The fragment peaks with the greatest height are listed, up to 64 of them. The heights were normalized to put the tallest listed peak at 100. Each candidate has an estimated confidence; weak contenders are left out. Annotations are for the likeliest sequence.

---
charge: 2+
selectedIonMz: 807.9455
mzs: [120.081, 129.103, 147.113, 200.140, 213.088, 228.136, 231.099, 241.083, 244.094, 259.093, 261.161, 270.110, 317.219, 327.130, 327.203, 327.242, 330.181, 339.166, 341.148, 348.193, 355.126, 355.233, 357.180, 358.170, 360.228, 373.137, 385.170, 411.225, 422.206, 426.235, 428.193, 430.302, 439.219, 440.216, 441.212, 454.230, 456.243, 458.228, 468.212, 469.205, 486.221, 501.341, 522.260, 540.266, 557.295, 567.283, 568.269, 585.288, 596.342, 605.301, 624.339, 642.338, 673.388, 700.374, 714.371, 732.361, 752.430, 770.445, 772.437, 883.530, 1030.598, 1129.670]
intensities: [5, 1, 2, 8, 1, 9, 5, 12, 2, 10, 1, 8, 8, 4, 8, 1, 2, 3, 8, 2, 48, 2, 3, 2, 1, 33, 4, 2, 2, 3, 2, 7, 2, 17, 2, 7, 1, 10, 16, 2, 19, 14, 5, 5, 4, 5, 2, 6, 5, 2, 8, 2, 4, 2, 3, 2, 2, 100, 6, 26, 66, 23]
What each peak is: y1 at 147.113, y3 at 317.219, y4 at 430.302, y5 at 501.341, y7 at 673.388, y8 at 770.445, y9 at 883.530, y10 at 1030.598, y11 at 1129.670, b2 at 259.093, b3 at 373.137, b4 at 486.221, b5 at 585.288, b6 at 732.361, y1-H2O at 129.103, y8-H2O at 752.430, b2-H2O at 241.083, b3-H2O at 355.126, b4-H2O at 468.212, b5-H2O at 567.283, b5-NH3 at 568.269, a2 at 231.099, a4 at 458.228, a5 at 557.295, int. NL-CO at 200.140, int. NL at 228.136, int. EN at 244.094, int. FL at 261.161, int. PGD at 270.110, int. NLV at 327.203, int. ENL-H2O at 339.166, int. PGDA at 341.148, int. ALGL at 355.233, int. ENL at 357.180, int. LVF at 360.228, int. PGDAL at 454.230, int. ENLV at 456.243, F immonium at 120.081
Top hit: EENLVFLPGDALGLK
Certainty: 0.99
Modifications: none
Chemical formula: C74H119N17O23
Precursor mass error: +6.2 ppm
Explained intensity: 85%
Bonds covered: 11 of 14
Measured neutral mass: 1613.876 Da
Stretches of unproven order: G9-D10, G13-L14

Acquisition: Material from Arabidopsis thaliana was analysed. Sample conditions: strain: Col-0; genotype: wild type; material: seedlings (cotyledons); treatment: lincomycin; time: 6 days after sowing; extract: soluble protein fraction. The enzyme used for digestion was trypsin. Data acquired on Q Exactive.